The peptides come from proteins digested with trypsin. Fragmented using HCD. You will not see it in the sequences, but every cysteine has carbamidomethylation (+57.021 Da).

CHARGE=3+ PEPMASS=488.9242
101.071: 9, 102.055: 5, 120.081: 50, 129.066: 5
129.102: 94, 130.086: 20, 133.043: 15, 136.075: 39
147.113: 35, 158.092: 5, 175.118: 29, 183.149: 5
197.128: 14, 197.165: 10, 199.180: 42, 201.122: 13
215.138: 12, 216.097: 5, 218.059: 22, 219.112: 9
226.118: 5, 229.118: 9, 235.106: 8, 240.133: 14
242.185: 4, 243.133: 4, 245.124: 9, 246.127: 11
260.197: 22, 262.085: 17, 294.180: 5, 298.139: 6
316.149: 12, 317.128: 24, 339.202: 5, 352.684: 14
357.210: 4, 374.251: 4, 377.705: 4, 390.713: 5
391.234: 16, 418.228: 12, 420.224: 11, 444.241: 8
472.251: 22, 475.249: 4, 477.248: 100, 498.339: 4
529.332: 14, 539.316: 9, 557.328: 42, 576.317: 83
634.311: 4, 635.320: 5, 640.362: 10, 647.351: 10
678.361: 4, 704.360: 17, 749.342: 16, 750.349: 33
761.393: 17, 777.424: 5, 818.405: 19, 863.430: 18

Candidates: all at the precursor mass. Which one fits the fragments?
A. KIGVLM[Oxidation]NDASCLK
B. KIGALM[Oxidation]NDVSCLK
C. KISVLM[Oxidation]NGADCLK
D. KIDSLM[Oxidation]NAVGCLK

Final answer: D, KIDSLM[Oxidation]NAVGCLK. The b and y ion matches total 5 for A, 4 for B, 4 for C and 14 for D.

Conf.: 0.99
Peak identities: {"y1-H2O": 129.102, "y1-NH3": 130.086, "imm. C(cam)": 133.043, "y1": 147.113, "b2": 242.185, "y2": 260.197, "internal-IDS-H2O": 298.139, "internal-IDS": 316.149, "internal-VGC": 317.128, "b3-H2O": 339.202, "b6++": 352.684, "b3": 357.210, "y3": 420.224, "b4": 444.241, "y4": 477.248, "a5": 529.332, "b5-H2O": 539.316, "b5": 557.328, "y5": 576.317, "b6-CH4SO": 640.362, "y6": 647.351, "b6": 704.360, "y7": 761.393, "b7": 818.405}